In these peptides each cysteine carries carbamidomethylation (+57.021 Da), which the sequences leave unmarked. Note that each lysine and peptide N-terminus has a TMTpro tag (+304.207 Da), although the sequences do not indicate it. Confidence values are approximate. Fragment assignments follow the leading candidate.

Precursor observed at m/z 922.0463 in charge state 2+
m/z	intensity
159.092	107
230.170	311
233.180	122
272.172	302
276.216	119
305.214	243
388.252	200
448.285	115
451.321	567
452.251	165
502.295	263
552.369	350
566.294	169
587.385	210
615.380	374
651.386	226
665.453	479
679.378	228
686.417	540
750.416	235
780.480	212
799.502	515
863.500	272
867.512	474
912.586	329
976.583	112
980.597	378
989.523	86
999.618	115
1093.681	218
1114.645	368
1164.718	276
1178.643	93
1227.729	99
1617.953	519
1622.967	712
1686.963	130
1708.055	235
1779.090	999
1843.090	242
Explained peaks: y1 +K at 451.321 | y2 +T at 552.369 | y3 +L at 665.453 | y4 +D at 780.480 | y5 +S at 867.512 | y6 +L at 980.597 | y7 +L at 1093.681 | y8 +A at 1164.718 | b1 +M[Oxidation] at 452.251 | b2 +N at 566.294 | b3 +I at 679.378 | b4 +A at 750.416 | b5 +L at 863.500 | b6 +L at 976.583 | b8 +SD at 1178.643 | b2-CH4SO at 502.295 | b3-CH4SO at 615.380 | b4-CH4SO at 686.417 | b5-CH4SO at 799.502 | b6-CH4SO at 912.586 | b7-CH4SO at 999.618 | b8-CH4SO at 1114.645 | b9-CH4SO at 1227.729 | a3 at 651.386 | parent at 1843.090 | intact tag at 305.214
Likeliest peptide: M[Oxidation]NIALLSDLTK, probability 0.99
PTMs: oxidation on M1; Molecular formula: C69[13C]14H145N15[15N]4O24S; Calculated mass: 1842.0782 Da; Cleavages seen: 10 of 10; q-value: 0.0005; Protein match: Thioredoxin-dependent peroxide reductase, mitochondrial (PRDX3, P30048); Position in protein: 156-166; Protein's organism: Homo sapiens; Neutral mass: 1842.078 Da; Cleavage: one end was not made by the enzyme; Order taken from the database: none

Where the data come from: Organism: Homo sapiens. Digestion was done with trypsin. Spectra from Q Exactive HF-X. Processing: isotope clusters collapsed and converted to charge 1; other peaks left as measured.